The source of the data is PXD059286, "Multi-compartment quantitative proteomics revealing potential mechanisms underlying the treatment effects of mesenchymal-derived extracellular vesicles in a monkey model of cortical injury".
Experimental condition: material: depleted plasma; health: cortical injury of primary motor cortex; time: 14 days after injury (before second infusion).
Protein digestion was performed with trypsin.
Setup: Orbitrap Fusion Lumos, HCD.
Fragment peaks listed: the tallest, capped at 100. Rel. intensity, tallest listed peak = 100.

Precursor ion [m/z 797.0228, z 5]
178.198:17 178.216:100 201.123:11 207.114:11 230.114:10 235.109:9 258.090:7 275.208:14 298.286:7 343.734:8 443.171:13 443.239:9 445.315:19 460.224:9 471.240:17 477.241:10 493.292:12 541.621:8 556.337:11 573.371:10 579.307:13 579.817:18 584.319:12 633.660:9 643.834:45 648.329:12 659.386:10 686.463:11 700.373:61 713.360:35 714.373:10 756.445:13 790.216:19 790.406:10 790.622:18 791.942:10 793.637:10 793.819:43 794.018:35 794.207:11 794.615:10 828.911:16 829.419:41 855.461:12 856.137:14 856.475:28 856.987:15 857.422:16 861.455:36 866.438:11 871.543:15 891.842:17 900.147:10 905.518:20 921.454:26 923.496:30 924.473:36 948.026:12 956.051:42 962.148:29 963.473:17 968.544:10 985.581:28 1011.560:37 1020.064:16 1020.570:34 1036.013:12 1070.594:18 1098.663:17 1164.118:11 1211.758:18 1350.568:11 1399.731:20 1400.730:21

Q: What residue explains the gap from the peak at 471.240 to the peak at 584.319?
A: The difference is 113.079, which corresponds to leucine or isoleucine (L/I), residue mass 113.084.

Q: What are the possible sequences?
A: {"SFVHLEPLPHELPC[Carbamidomethyl]GQTQTVQAHYILNGGALQGLKK": "99%"}

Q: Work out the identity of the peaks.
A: 201.12 (int. TV), 207.11 (a2), 230.11 (int. QT), 235.11 (b2), 258.09 (int. PC[Carbamidomethyl]), 275.21 (y2), 343.73 (y6^2), 443.17 (int. PC[Carbamidomethyl]GQ), 443.24 (a4), 445.32 (y4), 471.24 (b4), 493.29 (y10^2), 556.34 (y5-17), 573.37 (y5), 579.31 (b10^2), 584.32 (b5), 643.83 (b11^2), 648.33 (b17^3), 686.46 (y6), 700.37 (b12^2), 713.36 (b6), 756.45 (y14^2), 791.94 (y15^2), 828.91 (b14^2), 857.42 (b15^2), 861.46 (y24^3), 871.54 (y9), 905.52 (y17^2), 921.45 (b16^2), 923.50 (b8), 956.05 (y18^2), 963.47 (b17-17^2), 968.54 (y10-17), 985.58 (y10), 1011.56 (y19-17^2), 1020.06 (y19^2), 1020.57 (b9), 1036.01 (b18^2), 1070.59 (y20^2), 1098.66 (y11), 1211.76 (y12), 1399.73 (b12), 1400.73 (b12 isotope)

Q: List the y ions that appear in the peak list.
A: y2, y4, y5, y6, y9, y10, y11, y12, y14, y15, y17, y18, y19, y20 and y24.